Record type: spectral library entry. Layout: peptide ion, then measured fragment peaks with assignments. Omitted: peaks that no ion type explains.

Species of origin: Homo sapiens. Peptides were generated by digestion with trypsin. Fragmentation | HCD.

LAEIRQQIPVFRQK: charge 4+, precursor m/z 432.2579
101.071 (int. 6) <imm(Q)>
102.055 (int. 5) <imm(E)>
120.081 (int. 39) <imm(F)>
129.102 (int. 12) <y1-H2O>
130.086 (int. 6) <y1-NH3>
147.113 (int. 10) <y1>
157.133 (int. 22) <a2>
169.133 (int. 7) <internal PV-CO>
173.092 (int. 7) <internal AE-CO>
185.128 (int. 12) <b2>
197.128 (int. 6) <internal PV>
201.086 (int. 9) <internal AE>
387.734 (int. 28) <y6++>
420.239 (int. 3) <b7++>
500.296 (int. 3) <internal PVFR>
526.308 (int. 16) <internal IRQQ>
527.302 (int. 4) <b13+++>
538.315 (int. 3) <y13+++>
578.340 (int. 20) <y4>
650.387 (int. 3) <y10++>
677.410 (int. 11) <y5>
706.924 (int. 3) <y11++>
757.435 (int. 7) <y6-NH3>
774.460 (int. 100) <y6>
811.474 (int. 7) <a7>
839.476 (int. 12) <b7>
Assignment confidence: 99%

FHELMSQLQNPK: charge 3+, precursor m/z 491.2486
101.071 (int. 14) <imm(Q)>
102.055 (int. 9) <imm(E)>
104.053 (int. 22) <imm(M)>
110.072 (int. 15) <imm(H)>
120.081 (int. 21) <imm(F)>
129.102 (int. 100) <y1-H2O>
130.086 (int. 20) <y1-NH3>
147.113 (int. 38) <y1>
244.165 (int. 26) <y2>
285.134 (int. 24) <b2>
358.209 (int. 15) <y3>
414.177 (int. 35) <b3>
468.255 (int. 8) <y4-H2O>
469.240 (int. 14) <y4-NH3>
486.266 (int. 19) <y4>
527.260 (int. 29) <b4>
599.351 (int. 32) <y5>
658.296 (int. 11) <b5>
710.381 (int. 12) <y6-NH3>
797.412 (int. 8) <y7-NH3>
814.446 (int. 7) <y7>
Assignment confidence: 99%

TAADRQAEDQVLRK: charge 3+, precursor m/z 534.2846
101.071 (int. 13) <imm(Q)>
102.055 (int. 13) <imm(E)>
129.102 (int. 39) <y1-H2O>
130.086 (int. 8) <y1-NH3>
145.097 (int. 69) <a2>
147.113 (int. 12) <y1>
173.092 (int. 37) <b2>
187.072 (int. 4) <internal AD>
244.129 (int. 6) <b3>
379.730 (int. 5) <y6++>
416.299 (int. 15) <y3>
500.600 (int. 5) <y13+++>
515.371 (int. 13) <y4>
528.279 (int. 7) <precursor-H2O+++>
528.613 (int. 8) <precursor-NH3+++>
621.851 (int. 11) <y10++>
626.397 (int. 5) <y5-NH3>
643.313 (int. 5) <b6>
643.421 (int. 11) <y5>
679.361 (int. 11) <y11++>
705.876 (int. 11) <y12-H2O++>
706.373 (int. 16) <y12-NH3++>
714.348 (int. 5) <b7>
714.881 (int. 100) <y12++>
741.395 (int. 5) <y13-H2O++>
741.883 (int. 6) <y13-NH3++>
750.400 (int. 33) <y13++>
758.450 (int. 11) <y6>
843.386 (int. 7) <b8>
958.415 (int. 5) <b9>
Assignment confidence: 99%

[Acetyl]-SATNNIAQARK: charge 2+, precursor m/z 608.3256
101.071 (int. 26) <imm(Q)>
129.102 (int. 23) <y1-H2O>
130.086 (int. 13) <y1-NH3>
147.113 (int. 24) <y1>
183.076 (int. 56) <b2-H2O>
200.103 (int. 16) <internal AQ>
201.086 (int. 15) <b2>
216.097 (int. 8) <internal TN>
228.133 (int. 10) <internal NI>
229.093 (int. 7) <internal NN>
274.139 (int. 9) <a3>
284.123 (int. 20) <b3-H2O>
302.134 (int. 18) <b3>
330.140 (int. 7) <internal TNN>
374.252 (int. 18) <y3>
398.163 (int. 8) <b4-H2O>
457.762 (int. 11) <y8++>
502.308 (int. 26) <y4>
508.287 (int. 24) <y9++>
513.197 (int. 9) <b5-NH3>
530.220 (int. 28) <b5>
535.293 (int. 8) <y10-NH3++>
543.806 (int. 11) <y10++>
573.346 (int. 100) <y5>
599.319 (int. 17) <precursor-H2O++>
599.813 (int. 25) <precursor-NH3++>
643.304 (int. 12) <b6>
686.430 (int. 30) <y6>
783.449 (int. 8) <y7-NH3>
800.473 (int. 39) <y7>
897.491 (int. 15) <y8-NH3>
914.514 (int. 43) <y8>
1015.571 (int. 13) <y9>
Assignment confidence: 99%

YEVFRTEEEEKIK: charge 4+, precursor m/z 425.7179
102.055 (int. 19) <imm(E)>
120.081 (int. 28) <imm(F)>
129.102 (int. 37) <y1-H2O>
130.086 (int. 14) <y1-NH3>
136.075 (int. 100) <imm(Y)>
147.112 (int. 18) <y1>
250.165 (int. 6) <y4-H2O++>
260.196 (int. 7) <y2>
265.118 (int. 20) <a2>
293.112 (int. 8) <b2>
314.685 (int. 4) <y5-H2O++>
323.688 (int. 6) <y5++>
379.207 (int. 3) <y6-H2O++>
388.290 (int. 5) <y3>
469.921 (int. 6) <y11+++>
517.333 (int. 6) <y4>
534.267 (int. 3) <internal FRTE>
581.308 (int. 8) <y9++>
628.360 (int. 4) <y5-H2O>
645.836 (int. 10) <y10-H2O++>
654.843 (int. 31) <y10++>
775.426 (int. 5) <y6>
Assignment confidence: 99%